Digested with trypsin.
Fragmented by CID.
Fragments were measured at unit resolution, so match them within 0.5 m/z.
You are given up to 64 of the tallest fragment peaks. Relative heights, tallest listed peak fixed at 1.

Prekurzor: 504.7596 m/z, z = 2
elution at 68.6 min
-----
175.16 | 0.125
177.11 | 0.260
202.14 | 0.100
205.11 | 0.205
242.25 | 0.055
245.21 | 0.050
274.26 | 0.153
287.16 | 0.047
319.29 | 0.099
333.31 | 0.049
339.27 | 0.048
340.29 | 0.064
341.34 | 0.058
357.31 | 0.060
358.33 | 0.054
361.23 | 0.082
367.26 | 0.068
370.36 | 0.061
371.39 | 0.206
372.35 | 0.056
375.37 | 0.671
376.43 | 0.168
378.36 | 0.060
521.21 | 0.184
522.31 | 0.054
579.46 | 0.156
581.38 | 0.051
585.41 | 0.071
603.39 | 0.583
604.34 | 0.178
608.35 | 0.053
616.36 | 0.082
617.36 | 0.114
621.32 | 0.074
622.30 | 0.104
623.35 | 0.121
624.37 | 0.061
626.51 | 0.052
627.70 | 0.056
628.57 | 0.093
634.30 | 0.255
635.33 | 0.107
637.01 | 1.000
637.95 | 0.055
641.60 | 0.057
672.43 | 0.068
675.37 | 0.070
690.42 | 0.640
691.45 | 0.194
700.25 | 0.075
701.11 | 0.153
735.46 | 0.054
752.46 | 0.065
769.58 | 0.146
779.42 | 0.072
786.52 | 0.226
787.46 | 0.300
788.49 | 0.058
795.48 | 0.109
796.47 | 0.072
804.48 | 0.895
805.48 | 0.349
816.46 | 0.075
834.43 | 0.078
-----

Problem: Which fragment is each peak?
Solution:
| m/z | ion |
|---|---|
| 175.16 | y1 |
| 177.11 | a2 |
| 205.11 | b2 |
| 274.26 | y2 |
| 319.29 | b3 |
| 357.31 | y3-H2O |
| 375.37 | y3 |
| 376.43 | y3 isotope |
| 521.21 | b5 |
| 522.31 | b5 isotope |
| 585.41 | y5-H2O |
| 603.39 | y5 |
| 604.34 | y5 isotope |
| 616.36 | b6-H2O |
| 617.36 | b6-NH3 |
| 634.30 | b6 |
| 635.33 | b6 isotope |
| 672.43 | y6-H2O |
| 690.42 | y6 |
| 691.45 | y6 isotope |
| 735.46 | b7 |
| 787.46 | y7-NH3 |
| 788.49 | y7-NH3 isotope |
| 804.48 | y7 |
| 805.48 | y7 isotope |
| 816.46 | b8-H2O |
| 834.43 | b8 |

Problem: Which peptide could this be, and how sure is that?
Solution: GFNSDITVR
ID confidence: confident, 99%

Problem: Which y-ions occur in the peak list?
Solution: y1, y2, y3, y5, y6 and y7.

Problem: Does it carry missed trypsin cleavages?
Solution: No, none.